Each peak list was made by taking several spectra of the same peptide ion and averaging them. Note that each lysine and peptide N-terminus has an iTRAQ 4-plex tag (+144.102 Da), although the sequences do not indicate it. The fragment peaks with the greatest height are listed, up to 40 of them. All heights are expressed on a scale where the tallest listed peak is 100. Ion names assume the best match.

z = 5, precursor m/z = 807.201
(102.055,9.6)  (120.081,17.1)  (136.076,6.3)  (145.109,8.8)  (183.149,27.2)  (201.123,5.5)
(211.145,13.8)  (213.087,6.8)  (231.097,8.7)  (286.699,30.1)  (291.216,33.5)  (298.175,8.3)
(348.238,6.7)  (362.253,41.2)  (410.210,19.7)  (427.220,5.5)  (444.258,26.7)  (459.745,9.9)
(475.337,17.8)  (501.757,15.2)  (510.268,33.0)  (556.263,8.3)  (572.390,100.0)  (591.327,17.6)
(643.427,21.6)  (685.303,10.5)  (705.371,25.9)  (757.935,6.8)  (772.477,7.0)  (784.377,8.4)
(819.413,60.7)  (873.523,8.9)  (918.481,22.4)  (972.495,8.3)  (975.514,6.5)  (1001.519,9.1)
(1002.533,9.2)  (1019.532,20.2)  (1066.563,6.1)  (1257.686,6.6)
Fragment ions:
291.216,y(1)+
362.253,y(2)+
475.337,y(3)+
572.390,y(4)+
286.699,y(4)++
643.427,y(5)+
772.477,y(6)+
873.523,y(7)+
1257.686,y(11)+
444.258,b(3)+
591.327,b(4)+
705.371,b(5)+
819.413,b(6)+
918.481,b(7)+
1019.532,b(8)+
1066.563,y(18)-H3PO4++
1001.519,b(8)-H2O+
183.149,int PL-CO
201.123,int VT
211.145,int PL
213.087,int ET-H2O
231.097,int ET
298.175,int VTP
427.220,int PLSE
556.263,int PLSEE
685.303,int PLSEEE
102.055,imm(E)
120.081,imm(F)
145.109,intact tag
1002.533,b(8)-H2O+ iso1
ID: VAEFNNVTPLSEEEVTSVKDMS(+79.97)PSAETEAPLAK
How sure: 70%
Lower-ranked matches: VAEFNNVTPLSEEEVTS(+79.97)VKDMSPSAETEAPLAK - 15%; VAEFNNVTPLSEEEVT(+79.97)SVKDMSPSAETEAPLAK - 5%
Species: Mus musculus

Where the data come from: Species: Mus musculus. Ions fragmented via HCD.